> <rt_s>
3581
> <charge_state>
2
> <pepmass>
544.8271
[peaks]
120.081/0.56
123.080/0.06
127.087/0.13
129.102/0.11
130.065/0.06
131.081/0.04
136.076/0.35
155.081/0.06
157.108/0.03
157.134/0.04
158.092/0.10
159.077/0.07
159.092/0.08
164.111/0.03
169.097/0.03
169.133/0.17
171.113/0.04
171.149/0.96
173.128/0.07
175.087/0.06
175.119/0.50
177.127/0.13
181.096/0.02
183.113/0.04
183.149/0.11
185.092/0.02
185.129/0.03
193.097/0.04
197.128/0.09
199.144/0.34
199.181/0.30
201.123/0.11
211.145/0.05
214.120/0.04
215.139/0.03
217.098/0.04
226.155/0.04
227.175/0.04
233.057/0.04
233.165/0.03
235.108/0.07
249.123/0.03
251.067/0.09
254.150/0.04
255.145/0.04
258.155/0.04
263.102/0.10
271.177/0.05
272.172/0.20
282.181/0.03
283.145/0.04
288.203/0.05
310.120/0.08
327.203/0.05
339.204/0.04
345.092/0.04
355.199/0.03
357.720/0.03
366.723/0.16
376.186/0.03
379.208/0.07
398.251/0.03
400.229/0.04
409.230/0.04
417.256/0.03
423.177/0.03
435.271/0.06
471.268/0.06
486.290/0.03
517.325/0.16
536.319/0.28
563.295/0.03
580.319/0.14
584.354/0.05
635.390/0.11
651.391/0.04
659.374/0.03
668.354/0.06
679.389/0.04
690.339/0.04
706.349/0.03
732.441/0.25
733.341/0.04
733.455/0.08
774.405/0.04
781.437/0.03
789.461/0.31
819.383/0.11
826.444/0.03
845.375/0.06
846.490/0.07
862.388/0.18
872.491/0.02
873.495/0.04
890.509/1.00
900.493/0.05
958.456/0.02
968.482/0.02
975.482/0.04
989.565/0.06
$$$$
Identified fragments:
175.119  y1 +R
288.203  y2 +I
435.271  y3 +F
536.319  y4 +T
635.390  y5 +V
732.441  y6 +P
366.723  y6 2+
789.461  y7 +G
890.509  y8 +T
199.144  b2 +VV
157.108  y1-H2O
158.092  y1-NH3
271.177  y2-NH3
357.720  y6-H2O 2+
872.491  y8-H2O
486.290  y9-H2O 2+
282.181  b3-H2O
339.204  b4-H2O
171.149  a2
127.087  int GP-CO
131.081  int TG-CO
155.081  int GP
159.077  int TG
169.133  int PV-CO
173.128  int VT-CO
183.113  int VT-H2O
197.128  int PV
201.123  int VT
249.123  int TF
254.150  int GPV
355.199  int VTGP
120.081  F immonium
Ranking:
1. VVTGPVTFIR (99%)
Modified residues: none
Elemental formula: C51H85N13O13
Calculated mass: 1087.6390 Da
Mass error: +0.6 ppm
Explained intensity: 57%
Species: Salpingoeca rosetta

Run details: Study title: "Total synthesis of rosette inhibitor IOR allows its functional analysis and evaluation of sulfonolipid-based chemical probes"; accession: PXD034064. The study examines the function and protein binding partners of the bacterial sulfonolipid IOR-1A, an inhibitor of rosette formation in the choanoflagellate Salpingoeca rosetta. Synthetic photoaffinity IOR probes were applied to live cells or lysates of S. rosetta and of the bacteria Algoriphagus machipongonensis and Echinicola pacifica. After UV crosslinking, probe-bound proteins were enriched and identified by chemical proteomics. Protease used: trypsin.